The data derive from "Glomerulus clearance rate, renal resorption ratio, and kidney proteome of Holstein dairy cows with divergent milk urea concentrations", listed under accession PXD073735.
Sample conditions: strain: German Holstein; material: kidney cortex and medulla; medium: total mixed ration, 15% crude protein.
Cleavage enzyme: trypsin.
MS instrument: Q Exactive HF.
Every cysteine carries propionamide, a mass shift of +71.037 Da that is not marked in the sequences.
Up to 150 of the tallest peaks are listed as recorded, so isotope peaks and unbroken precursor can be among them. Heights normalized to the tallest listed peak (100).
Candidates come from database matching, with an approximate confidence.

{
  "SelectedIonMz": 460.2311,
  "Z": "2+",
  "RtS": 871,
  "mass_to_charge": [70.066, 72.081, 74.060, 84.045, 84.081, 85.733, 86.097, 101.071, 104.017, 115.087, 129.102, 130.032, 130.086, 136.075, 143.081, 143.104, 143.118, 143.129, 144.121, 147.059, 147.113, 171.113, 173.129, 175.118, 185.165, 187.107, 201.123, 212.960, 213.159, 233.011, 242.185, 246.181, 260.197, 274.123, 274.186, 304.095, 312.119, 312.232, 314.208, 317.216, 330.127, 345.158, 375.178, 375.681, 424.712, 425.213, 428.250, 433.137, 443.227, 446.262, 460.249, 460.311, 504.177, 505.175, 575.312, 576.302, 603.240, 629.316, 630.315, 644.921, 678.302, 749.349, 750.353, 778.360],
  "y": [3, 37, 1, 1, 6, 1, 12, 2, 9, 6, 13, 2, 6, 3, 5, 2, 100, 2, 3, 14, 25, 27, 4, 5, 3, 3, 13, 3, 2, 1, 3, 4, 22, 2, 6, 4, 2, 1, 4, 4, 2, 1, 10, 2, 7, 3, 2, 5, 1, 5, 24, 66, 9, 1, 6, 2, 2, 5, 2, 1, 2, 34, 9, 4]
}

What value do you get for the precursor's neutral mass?
With 1.00728 as the proton mass, (m/z − 1.00728) × 2 = 918.448 Da.

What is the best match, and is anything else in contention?
AVCEEAVK (prob. 99%)

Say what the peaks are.
72.081 is V immonium, 84.045 is E-H2O immonium, 84.081 is K-NH3 immonium, 129.102 is y1-H2O, 130.086 is y1-NH3, 143.118 is a2, 144.121 is a2 isotope, 147.113 is y1, 171.113 is b2, 246.181 is y2, 274.123 is internal VC, 304.095 is internal CE, 312.119 is internal EEA-H2O, 317.216 is y3, 330.127 is internal EEA, 345.158 is b3, 375.178 is y6++, 375.681 is y6++ isotope, 424.712 is y7++, 425.213 is y7++ isotope, 428.250 is y4-H2O, 433.137 is internal CEE, 446.262 is y4, 504.177 is internal CEEA, 505.175 is internal CEEA isotope, 603.240 is b5, 749.349 is y6, 750.353 is y6 isotope

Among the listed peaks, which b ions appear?
b2, b3 and b5.

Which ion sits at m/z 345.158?
m/z 345.158 = b3; the first 3 residues (AVC), charge 1+.

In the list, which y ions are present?
y1, y2, y3, y4, y6 and y7.

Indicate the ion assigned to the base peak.
Peak m/z 143.118 -> a2: the first 2 residues (AV), charge 1+, minus CO.